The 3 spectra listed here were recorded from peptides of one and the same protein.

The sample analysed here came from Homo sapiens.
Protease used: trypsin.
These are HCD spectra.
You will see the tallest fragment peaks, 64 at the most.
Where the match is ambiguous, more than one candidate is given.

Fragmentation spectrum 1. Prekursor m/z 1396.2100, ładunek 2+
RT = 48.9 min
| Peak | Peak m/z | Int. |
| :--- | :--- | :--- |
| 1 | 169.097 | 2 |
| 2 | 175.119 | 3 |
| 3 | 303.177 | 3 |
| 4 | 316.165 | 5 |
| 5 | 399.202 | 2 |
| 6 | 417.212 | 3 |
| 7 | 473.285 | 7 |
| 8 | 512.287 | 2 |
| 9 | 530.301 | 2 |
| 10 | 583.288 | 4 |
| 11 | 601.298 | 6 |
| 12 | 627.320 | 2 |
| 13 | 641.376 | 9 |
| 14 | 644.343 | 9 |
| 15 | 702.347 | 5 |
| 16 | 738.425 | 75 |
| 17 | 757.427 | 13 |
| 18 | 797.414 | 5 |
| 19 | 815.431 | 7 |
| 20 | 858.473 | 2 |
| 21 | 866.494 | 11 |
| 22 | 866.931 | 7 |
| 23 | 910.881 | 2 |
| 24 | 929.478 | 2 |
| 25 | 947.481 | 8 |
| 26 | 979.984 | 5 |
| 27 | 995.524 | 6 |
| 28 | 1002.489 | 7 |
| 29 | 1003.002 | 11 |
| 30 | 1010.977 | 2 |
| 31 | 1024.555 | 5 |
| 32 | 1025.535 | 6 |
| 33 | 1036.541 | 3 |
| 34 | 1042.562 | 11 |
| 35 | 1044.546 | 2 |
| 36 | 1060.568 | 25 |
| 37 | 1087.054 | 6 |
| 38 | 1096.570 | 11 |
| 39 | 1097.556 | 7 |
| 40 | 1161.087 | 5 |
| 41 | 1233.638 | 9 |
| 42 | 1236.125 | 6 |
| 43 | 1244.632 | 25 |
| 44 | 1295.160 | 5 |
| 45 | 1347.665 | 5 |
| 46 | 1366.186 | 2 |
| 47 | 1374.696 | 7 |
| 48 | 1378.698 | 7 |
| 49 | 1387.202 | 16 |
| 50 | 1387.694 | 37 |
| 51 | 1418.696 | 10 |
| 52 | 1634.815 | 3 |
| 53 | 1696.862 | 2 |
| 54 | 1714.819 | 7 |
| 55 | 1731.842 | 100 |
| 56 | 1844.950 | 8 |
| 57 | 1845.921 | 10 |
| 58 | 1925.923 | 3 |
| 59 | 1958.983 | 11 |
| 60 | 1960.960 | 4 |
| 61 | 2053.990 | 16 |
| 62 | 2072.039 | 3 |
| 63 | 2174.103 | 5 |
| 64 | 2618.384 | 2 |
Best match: TTTPAFTLNIPSEANHTEQPPAGLGAR (99%)
Fragment matches:
| m/z | ion |
|---|---|
| 175.119 | y1 |
| 303.177 | y3 |
| 473.285 | y5 |
| 641.376 | y7 |
| 738.425 | y8 |
| 866.494 | y9 |
| 995.524 | y10 |
| 1096.570 | y11 |
| 1233.638 | y12 |
| 1347.665 | y13 |
| 1418.696 | y14 |
| 1634.815 | y16 |
| 1731.842 | y17 |
| 1844.950 | y18 |
| 1958.983 | y19 |
| 979.984 | y19 2+ |
| 2072.039 | y20 |
| 1036.541 | y20 2+ |
| 1087.054 | y21 2+ |
| 1295.160 | y25 2+ |
| 947.481 | b9 |
| 1060.568 | b10 |
| 1244.632 | b12 |
| 1925.923 | b18 |
| 2053.990 | b19 |
| 1714.819 | y17-NH3 |
| 601.298 | b6-H2O |
| 702.347 | b7-H2O |
| 815.431 | b8-H2O |
| 929.478 | b9-H2O |
| 1042.562 | b10-H2O |
| 1236.125 | b24-H2O 2+ |
| 1387.202 | precursor-H2O 2+ |
| 1387.694 | precursor-NH3 2+ |
| 169.097 | internal-PA |
| 316.165 | internal-PAF |
| 417.212 | internal-TPAF |
| 530.301 | internal-PAFTL |
| 644.343 | internal-PAFTLN |

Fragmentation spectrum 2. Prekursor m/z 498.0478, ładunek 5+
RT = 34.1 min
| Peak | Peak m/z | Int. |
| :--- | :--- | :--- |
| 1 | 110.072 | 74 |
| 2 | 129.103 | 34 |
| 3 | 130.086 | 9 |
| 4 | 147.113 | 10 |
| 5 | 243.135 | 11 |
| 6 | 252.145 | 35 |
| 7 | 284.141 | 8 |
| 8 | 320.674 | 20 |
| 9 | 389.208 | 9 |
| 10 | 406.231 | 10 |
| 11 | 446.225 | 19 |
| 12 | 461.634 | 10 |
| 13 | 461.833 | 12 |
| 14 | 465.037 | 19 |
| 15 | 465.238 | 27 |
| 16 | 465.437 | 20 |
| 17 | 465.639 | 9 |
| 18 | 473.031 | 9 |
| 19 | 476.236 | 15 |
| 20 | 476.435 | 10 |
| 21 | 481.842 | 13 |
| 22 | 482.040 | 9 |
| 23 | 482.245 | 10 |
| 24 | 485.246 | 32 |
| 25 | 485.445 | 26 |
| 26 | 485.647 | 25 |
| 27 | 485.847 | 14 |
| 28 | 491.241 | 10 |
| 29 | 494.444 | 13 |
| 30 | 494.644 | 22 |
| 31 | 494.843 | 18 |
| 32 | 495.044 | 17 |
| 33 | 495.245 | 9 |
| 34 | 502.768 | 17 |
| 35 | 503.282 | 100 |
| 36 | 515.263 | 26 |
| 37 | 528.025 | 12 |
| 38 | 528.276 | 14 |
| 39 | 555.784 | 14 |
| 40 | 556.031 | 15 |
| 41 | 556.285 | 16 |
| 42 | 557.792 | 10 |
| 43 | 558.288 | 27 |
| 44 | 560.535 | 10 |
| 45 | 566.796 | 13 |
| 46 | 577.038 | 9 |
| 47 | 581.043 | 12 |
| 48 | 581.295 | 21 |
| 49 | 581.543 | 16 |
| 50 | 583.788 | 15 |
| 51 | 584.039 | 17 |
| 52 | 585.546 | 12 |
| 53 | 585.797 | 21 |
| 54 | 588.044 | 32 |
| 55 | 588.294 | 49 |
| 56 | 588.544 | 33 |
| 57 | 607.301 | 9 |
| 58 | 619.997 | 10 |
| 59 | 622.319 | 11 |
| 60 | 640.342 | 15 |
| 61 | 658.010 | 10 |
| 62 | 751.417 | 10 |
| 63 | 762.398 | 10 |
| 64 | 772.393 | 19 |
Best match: M[Oxidation]TEHNSVKPWQQLNHHPGTTK (99%)
Fragment matches:
| m/z | ion |
|---|---|
| 147.113 | y1 |
| 406.231 | y4 |
| 503.282 | y5 |
| 252.145 | y5 2+ |
| 640.342 | y6 |
| 320.674 | y6 2+ |
| 389.208 | y7 2+ |
| 446.225 | y8 2+ |
| 502.768 | y9 2+ |
| 566.796 | y10 2+ |
| 772.393 | y13 2+ |
| 515.263 | y13 3+ |
| 619.997 | y16 3+ |
| 658.010 | y17 3+ |
| 129.103 | y1-H2O |
| 130.086 | y1-NH3 |
| 557.792 | y10-H2O 2+ |
| 558.288 | y10-NH3 2+ |
| 485.246 | precursor-CH4SO 5+ |
| 494.444 | precursor-H2O 5+ |
| 494.644 | precursor-NH3 5+ |
| 284.141 | internal-PW |
| 556.285 | internal-WQQL |
| 110.072 | imm(H) |
| 485.445 | precursor-CH4SO 5+ 13C |
| 485.647 | precursor-CH4SO 5+ 13C2 |
| 485.847 | precursor-CH4SO 5+ 13C3 |
| 494.843 | precursor-NH3 5+ 13C |
| 495.044 | precursor-NH3 5+ 13C2 |
| 495.245 | precursor-NH3 5+ 13C3 |

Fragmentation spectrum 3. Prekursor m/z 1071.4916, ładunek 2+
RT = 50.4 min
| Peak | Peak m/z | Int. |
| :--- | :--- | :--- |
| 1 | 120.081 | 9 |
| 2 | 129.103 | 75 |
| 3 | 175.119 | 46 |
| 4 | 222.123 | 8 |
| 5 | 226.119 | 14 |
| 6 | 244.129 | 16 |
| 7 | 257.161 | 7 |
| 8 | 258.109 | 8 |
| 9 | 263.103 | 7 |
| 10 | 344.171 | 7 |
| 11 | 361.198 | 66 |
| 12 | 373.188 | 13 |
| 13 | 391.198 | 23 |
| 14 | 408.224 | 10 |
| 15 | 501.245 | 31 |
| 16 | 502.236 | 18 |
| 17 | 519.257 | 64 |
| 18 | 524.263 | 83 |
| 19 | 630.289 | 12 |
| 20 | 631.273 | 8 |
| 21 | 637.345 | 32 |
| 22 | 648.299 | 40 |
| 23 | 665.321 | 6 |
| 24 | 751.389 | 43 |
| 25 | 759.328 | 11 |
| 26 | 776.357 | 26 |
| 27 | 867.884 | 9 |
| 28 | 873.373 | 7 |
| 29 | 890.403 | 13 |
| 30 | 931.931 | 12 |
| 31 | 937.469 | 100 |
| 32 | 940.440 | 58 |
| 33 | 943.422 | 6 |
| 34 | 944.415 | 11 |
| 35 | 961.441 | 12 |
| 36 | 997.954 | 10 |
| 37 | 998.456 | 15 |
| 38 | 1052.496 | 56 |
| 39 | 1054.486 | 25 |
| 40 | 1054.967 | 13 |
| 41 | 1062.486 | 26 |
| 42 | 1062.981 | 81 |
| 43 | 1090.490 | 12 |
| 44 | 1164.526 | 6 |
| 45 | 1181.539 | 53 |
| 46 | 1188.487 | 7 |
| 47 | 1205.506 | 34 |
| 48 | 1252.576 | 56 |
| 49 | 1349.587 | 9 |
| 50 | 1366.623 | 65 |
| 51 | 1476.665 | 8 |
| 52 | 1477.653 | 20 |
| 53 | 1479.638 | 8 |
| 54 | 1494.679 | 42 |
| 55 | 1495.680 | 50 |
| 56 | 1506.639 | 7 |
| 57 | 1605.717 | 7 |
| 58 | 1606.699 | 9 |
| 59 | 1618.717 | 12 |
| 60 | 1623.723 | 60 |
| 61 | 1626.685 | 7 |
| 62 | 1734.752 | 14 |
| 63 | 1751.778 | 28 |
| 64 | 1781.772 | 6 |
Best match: FDKQEQNAEDWNLYWR (99%)
Fragment matches:
| m/z | ion |
|---|---|
| 175.119 | y1 |
| 361.198 | y2 |
| 524.263 | y3 |
| 637.345 | y4 |
| 751.389 | y5 |
| 937.469 | y6 |
| 1052.496 | y7 |
| 1181.539 | y8 |
| 1252.576 | y9 |
| 1366.623 | y10 |
| 1494.679 | y11 |
| 1623.723 | y12 |
| 1751.778 | y13 |
| 940.440 | y14 2+ |
| 997.954 | y15 2+ |
| 263.103 | b2 |
| 391.198 | b3 |
| 519.257 | b4 |
| 648.299 | b5 |
| 776.357 | b6 |
| 890.403 | b7 |
| 961.441 | b8 |
| 1090.490 | b9 |
| 1205.506 | b10 |
| 1618.717 | b13 |
| 1781.772 | b14 |
| 344.171 | y2-NH3 |
| 1349.587 | y10-NH3 |
| 1476.665 | y11-H2O |
| 1477.653 | y11-NH3 |
| 1605.717 | y12-H2O |
| 1606.699 | y12-NH3 |
| 1734.752 | y13-NH3 |
| 867.884 | y13-NH3 2+ |
| 931.931 | y14-NH3 2+ |
| 373.188 | b3-H2O |
| 501.245 | b4-H2O |
| 502.236 | b4-NH3 |
| 630.289 | b5-H2O |
| 631.273 | b5-NH3 |
| 759.328 | b6-NH3 |
| 873.373 | b7-NH3 |
| 943.422 | b8-H2O |
| 944.415 | b8-NH3 |
| 1188.487 | b10-NH3 |
| 1062.486 | precursor-H2O 2+ |
| 1062.981 | precursor-NH3 2+ |
| 244.129 | internal-DK |
| 257.161 | internal-KQ |
| 258.109 | internal-QE |
| 120.081 | imm(F) |
| 998.456 | y15 2+ 13C |
| 1495.680 | y11 13C |

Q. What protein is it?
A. Probable tubulin polyglutamylase TTLL2 (TTLL2, Q9BWV7).

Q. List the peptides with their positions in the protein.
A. TTTPAFTLNIPSEANHTEQPPAGLGAR (20-46), FDKQEQNAEDWNLYWR (111-126), MTEHNSVKPWQQLNHHPGTTK (132-152).

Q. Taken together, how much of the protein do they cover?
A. The covered part amounts to 64 of 592 residues (11%).